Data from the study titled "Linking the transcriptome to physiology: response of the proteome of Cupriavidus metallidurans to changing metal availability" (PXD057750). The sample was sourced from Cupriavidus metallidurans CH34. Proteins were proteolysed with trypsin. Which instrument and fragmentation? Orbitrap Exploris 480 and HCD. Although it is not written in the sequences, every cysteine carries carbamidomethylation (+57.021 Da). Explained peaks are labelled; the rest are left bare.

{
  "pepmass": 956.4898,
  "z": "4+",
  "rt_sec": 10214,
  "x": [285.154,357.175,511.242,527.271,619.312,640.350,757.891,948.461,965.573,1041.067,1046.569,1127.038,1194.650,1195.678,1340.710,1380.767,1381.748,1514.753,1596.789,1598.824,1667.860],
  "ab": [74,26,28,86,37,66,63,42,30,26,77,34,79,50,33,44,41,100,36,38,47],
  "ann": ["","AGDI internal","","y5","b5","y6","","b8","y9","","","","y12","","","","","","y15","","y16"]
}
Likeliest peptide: FETQLVTEPAVAGDIAGSINAAASEWGGDLLVIGTHGR
Conf.: 60%
Runners-up: -
Measured neutral mass: 3821.930 Da